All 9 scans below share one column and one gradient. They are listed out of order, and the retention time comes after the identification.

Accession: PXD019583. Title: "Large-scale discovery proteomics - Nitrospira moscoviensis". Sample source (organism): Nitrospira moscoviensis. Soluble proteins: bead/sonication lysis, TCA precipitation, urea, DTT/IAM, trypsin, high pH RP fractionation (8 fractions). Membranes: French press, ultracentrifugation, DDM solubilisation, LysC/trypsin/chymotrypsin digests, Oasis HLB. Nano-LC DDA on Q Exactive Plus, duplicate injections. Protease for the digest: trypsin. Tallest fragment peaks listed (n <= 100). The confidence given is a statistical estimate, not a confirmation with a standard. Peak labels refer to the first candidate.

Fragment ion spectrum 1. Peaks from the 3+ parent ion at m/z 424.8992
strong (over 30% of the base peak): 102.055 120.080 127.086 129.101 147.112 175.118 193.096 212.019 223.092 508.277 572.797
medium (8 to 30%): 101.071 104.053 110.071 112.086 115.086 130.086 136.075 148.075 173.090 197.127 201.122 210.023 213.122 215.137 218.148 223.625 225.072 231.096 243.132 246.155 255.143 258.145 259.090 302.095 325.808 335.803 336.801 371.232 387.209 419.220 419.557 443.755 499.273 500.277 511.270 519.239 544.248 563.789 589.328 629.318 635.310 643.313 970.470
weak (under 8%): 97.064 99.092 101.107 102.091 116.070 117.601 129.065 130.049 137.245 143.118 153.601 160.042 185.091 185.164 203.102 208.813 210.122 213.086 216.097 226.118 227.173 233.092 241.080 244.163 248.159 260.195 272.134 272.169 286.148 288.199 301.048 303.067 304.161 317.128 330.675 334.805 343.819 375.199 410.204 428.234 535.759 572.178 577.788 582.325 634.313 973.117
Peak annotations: 175.12: y1 +R, 223.63: y3²⁺ +RD, 330.68: y5²⁺ +VD, 387.21: y6²⁺ +L, 443.76: y7²⁺ +L, 508.28: y8²⁺ +E, 572.80: y9²⁺ +E, 258.15: b2 +KE, 500.28: b4 +EL, 272.13: y2-H2O, 428.23: y3-H2O, 544.25: y4-NH3, 643.31: y5-NH3, 499.27: y8-H2O²⁺, 563.79: y9-H2O²⁺, 185.09: b3-H2O²⁺, 101.11: a1, 419.22: prec-NH3³⁺, 102.06: Imm-E, 112.09: Imm-R-NH3, 419.56: prec-NH3³⁺ iso1
Peptide matches:
  KEELLVDRDR	99%
tR = 16.9 min

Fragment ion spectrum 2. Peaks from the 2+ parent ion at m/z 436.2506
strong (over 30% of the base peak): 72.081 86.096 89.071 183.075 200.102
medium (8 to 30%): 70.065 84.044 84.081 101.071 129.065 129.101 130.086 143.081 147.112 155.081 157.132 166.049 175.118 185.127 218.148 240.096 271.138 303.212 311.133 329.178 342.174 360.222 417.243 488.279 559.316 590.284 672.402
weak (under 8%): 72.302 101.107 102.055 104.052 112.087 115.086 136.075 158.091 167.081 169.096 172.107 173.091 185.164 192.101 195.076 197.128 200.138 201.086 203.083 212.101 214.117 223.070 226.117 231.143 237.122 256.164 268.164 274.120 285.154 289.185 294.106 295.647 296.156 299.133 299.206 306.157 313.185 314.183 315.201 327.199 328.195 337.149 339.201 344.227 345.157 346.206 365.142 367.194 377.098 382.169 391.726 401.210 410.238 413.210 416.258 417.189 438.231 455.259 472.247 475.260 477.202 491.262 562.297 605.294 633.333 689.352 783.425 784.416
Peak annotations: 147.11: y1 +K, 218.15: y2 +A, 346.21: y3 +Q, 417.24: y4 +A, 488.28: y5 +A, 559.32: y6 +A, 672.40: y7 +I, 200.10: b2 +AQ, 313.19: b3 +I, 455.26: b5 +AA, 129.10: y1-H2O, 130.09: y1-NH3, 200.14: y2-H2O, 328.20: y3-H2O, 329.18: y3-NH3, 783.43: y8-NH3, 183.08: b2-NH3, 296.16: b3-NH3, 367.19: b4-NH3, 438.23: b5-NH3, 172.11: a2, 214.12: internal AAA, 256.16: internal IAA, 271.14: internal AAQ, 327.20: internal IAAA, 342.17: internal AAAQ, 84.04: Imm-Q-NH3, 84.08: Imm-K-NH3, 86.10: Imm-L/I, 101.07: Imm-Q, 101.11: Imm-K
Peptide matches:
  AQIAAAQAK	99%
tR = 4.8 min

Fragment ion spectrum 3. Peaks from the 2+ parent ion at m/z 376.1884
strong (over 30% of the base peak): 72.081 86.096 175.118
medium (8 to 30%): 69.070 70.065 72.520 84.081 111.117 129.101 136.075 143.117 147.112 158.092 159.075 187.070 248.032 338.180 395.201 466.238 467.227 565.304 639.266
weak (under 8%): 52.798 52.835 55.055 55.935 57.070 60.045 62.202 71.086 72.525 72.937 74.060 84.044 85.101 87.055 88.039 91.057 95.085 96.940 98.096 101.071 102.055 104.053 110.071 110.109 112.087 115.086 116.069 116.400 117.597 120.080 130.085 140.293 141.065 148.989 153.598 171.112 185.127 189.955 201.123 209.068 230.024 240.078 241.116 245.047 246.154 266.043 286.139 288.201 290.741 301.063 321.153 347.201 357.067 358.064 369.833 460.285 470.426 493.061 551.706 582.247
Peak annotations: 175.12: y1 +R, 338.18: y2 +Y, 395.20: y3 +G, 466.24: y4 +A, 565.30: y5 +V, 187.07: b2 +DA, 286.14: b3 +V, 158.09: y1-NH3, 321.15: y2-NH3, 88.04: a1, 159.08: a2, 72.08: Imm-V, 112.09: Imm-R-NH3, 136.08: Imm-Y
Peptide matches:
  DAVAGYR	95%
tR = 14.3 min

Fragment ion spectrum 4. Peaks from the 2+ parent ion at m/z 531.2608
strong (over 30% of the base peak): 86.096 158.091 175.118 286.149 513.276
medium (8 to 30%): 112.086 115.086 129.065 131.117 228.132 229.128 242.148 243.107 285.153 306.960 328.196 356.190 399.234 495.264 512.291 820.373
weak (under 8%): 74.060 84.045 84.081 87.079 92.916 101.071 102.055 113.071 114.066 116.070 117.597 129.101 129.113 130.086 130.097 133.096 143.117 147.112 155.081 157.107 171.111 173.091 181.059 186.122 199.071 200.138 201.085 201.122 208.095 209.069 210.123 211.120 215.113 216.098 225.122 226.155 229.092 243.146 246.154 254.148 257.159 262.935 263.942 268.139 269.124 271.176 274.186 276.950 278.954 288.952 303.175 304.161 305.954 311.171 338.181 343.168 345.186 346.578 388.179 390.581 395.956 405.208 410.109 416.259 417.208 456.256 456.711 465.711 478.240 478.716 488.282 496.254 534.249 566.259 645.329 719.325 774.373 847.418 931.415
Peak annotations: 175.12: y1 +R, 304.16: y2 +E, 405.21: y3 +T, 534.25: y4 +E, 719.33: y6 +GQ, 820.37: y7 +T, 242.15: b2 +LQ, 157.11: y1-H2O, 158.09: y1-NH3, 286.15: y2-H2O, 388.18: y3-NH3, 931.42: y8-NH3, 465.71: y8-H2O²⁺, 225.12: b2-NH3, 74.06: Imm-T, 84.05: Imm-E-H2O, 86.10: Imm-L/I, 101.07: Imm-Q, 102.06: Imm-E, 112.09: Imm-R-NH3, 129.11: Imm-R
Peptide matches:
  LQTGQETER	98%
tR = 8.8 min

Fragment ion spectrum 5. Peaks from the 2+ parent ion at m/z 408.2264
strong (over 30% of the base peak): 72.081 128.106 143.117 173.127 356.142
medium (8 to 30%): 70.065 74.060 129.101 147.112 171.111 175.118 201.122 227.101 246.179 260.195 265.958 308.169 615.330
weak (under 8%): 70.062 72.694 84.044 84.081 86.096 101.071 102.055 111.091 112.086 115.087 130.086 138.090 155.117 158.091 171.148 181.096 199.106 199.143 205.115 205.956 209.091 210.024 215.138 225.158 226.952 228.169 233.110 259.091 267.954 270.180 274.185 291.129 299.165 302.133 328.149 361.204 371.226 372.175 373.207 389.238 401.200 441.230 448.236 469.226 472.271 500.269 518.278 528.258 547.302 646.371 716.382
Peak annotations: 147.11: y1 +K, 260.20: y2 +I, 389.24: y3 +E, 518.28: y4 +E, 615.33: y5 +P, 308.17: y5²⁺, 716.38: y6 +T, 201.12: b2 +VT, 129.10: y1-H2O, 130.09: y1-NH3, 371.23: y3-H2O, 500.27: y4-H2O, 299.17: y5-H2O²⁺, 173.13: a2, 270.18: a3, 181.10: internal TP-H2O, 199.11: internal TP, 209.09: internal PE-H2O, 227.10: internal PE, 259.09: internal EE, 328.15: internal TPE, 356.14: internal PEE, 372.18: internal EEI, 469.23: internal PEEI, 70.07: Imm-P, 72.08: Imm-V, 74.06: Imm-T, 84.04: Imm-E-H2O, 84.08: Imm-K-NH3, 86.10: Imm-L/I, 102.06: Imm-E
Peptide matches:
  VTPEEIK	99%
Probable co-eluting peptide: AVVVSDVK (2+, m/z 408.74): 171.11: b2, 246.18: y2, 361.20: y3, 448.24: y4, 547.30: y5, 646.37: y6
tR = 15.2 min

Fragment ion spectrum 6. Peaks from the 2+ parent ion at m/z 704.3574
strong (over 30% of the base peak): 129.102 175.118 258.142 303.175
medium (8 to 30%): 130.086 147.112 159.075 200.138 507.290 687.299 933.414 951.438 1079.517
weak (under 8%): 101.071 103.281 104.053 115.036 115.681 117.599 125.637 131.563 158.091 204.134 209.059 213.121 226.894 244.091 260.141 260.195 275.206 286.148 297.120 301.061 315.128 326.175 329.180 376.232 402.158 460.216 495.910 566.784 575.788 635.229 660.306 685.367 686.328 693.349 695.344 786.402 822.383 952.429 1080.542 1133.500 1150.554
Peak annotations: 147.11: y1 +K, 275.21: y2 +K, 507.29: y4 +TM, 693.35: y6 +AD, 951.44: y8 +EE, 575.79: y10²⁺ +AK, 159.08: b2 +TG, 258.14: b3 +V, 329.18: b4 +A, 1133.50: b11, 129.10: y1-H2O, 130.09: y1-NH3, 566.78: y10-H2O²⁺, 695.34: prec-H2O²⁺, 104.05: Imm-M
Peptide matches:
  TGVAKEEADTMKK	99%
tR = 9.6 min

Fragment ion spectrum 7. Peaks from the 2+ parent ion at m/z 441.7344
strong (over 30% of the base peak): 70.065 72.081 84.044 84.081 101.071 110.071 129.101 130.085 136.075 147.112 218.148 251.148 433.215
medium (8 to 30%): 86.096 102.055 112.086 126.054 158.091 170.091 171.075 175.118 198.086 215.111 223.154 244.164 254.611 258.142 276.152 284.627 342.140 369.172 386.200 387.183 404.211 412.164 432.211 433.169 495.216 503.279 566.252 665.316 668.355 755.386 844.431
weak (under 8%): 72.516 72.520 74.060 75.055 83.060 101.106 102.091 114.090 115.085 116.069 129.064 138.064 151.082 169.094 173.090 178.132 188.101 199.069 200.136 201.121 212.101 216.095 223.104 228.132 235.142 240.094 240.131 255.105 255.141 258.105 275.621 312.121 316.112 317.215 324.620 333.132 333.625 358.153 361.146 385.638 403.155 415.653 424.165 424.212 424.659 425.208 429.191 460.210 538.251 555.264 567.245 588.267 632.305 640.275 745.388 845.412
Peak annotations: 147.11: y1 +K, 218.15: y2 +A, 317.22: y3 +V, 503.28: y5 +DA, 251.15: b2 +HL, 495.22: b4 +ED, 566.25: b5 +A, 665.32: b6 +V, 129.10: y1-H2O, 130.09: y1-NH3, 200.14: y2-H2O, 201.12: y2-NH3, 223.15: a2, 316.11: internal EDA, 72.08: Imm-V, 84.04: Imm-E-H2O, 84.08: Imm-K-NH3, 86.10: Imm-L/I, 101.11: Imm-K, 102.06: Imm-E, 110.07: Imm-H
Peptide matches:
  HLEDAVAK	99%
tR = 8.5 min

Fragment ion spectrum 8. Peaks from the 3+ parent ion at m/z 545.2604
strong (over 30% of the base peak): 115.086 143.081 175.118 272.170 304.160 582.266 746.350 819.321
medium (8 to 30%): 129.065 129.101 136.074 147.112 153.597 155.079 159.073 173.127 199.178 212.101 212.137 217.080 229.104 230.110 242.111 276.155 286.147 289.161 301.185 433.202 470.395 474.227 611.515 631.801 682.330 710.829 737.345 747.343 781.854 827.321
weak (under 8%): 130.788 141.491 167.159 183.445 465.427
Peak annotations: 175.12: y1 +R, 304.16: y2 +E, 433.20: y3 +E, 474.23: y8²⁺, 582.27: y10²⁺ +SE, 631.80: y11²⁺ +V, 682.33: y12²⁺ +T, 710.83: y13²⁺ +G, 746.35: y14²⁺ +A, 143.08: b2 +AA, 286.15: y2-H2O, 737.35: y14-H2O²⁺, 115.09: a2, 129.07: internal AG, 212.10: internal AGT-H2O, 217.08: internal SE, 230.11: internal AGT
Peptide matches:
  AAAGTVSEATRGEEER	99%
tR = 19.3 min

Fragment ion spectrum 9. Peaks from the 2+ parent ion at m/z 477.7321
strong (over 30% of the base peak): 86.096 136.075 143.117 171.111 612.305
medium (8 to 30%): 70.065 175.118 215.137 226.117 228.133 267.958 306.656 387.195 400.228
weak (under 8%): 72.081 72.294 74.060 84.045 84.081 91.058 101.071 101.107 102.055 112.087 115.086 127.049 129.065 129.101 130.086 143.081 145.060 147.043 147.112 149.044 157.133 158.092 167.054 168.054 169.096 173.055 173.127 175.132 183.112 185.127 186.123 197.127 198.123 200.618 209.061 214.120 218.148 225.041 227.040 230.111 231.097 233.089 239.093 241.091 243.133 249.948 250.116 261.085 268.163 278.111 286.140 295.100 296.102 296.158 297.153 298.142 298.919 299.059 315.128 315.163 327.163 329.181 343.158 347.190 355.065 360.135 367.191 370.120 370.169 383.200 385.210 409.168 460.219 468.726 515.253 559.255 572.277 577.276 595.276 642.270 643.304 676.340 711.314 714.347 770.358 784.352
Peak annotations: 175.12: y1 +R, 387.20: y3 +PD, 515.25: y4 +Q, 612.31: y5 +P, 306.66: y5²⁺, 784.35: y7 +GD, 171.11: b2 +GL, 228.13: b3 +G, 343.16: b4 +D, 158.09: y1-NH3, 370.17: y3-NH3, 595.28: y5-NH3, 298.14: y5-NH3²⁺, 143.12: a2, 315.16: a4, 468.73: prec-H2O²⁺, 145.06: internal GD-CO, 173.06: internal GD, 198.12: internal PQ-CO, 226.12: internal PQ, 70.07: Imm-P, 84.05: Imm-Q-NH3, 86.10: Imm-L/I, 101.07: Imm-Q, 112.09: Imm-R-NH3
Peptide matches:
  GLGDPQPDR	99%
tR = 16.5 min